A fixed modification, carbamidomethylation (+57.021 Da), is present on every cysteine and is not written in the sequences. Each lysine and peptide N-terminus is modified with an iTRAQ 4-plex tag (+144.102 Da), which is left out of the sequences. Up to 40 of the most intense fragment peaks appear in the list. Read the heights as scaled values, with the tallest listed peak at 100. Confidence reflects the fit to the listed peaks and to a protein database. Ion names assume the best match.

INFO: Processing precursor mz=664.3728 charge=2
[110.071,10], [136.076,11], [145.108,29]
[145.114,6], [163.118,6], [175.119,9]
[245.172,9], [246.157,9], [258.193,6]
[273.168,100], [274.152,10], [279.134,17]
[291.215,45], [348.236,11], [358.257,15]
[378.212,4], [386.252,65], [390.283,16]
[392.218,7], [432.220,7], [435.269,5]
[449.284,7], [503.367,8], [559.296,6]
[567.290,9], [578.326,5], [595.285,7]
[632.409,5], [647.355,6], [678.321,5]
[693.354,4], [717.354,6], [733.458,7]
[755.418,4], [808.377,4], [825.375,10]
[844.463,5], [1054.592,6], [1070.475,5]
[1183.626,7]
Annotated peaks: 291.215 y1 +K | 390.283 y2 +V | 503.367 y3 +L | 632.409 y4 +E | 733.458 y5 +T | 1054.592 y8 +TGY | 274.152 b1 +E | 432.220 b3 +TG | 595.285 b4 +Y | 825.375 b6 +TE | 678.321 b5-H2O | 246.157 a1 | 567.290 a4 | 136.076 imm Y | 145.108 cleaved tag
Hits: {"ETGYTELVK": "99%"}
PTMs: only the fixed ones | Calculated mass: 1326.7275 Da | Precursor mass error: +2.7 ppm | Bonds covered: 7 of 8 | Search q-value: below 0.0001 | Residues whose order the peaks leave open: T2-G3

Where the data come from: The biological material was derived from Mus musculus. The sample: material: sperm; itraq mix: Cmtm4 knockout and wild type. Proteolytic enzyme: trypsin. Which instrument? Q Exactive.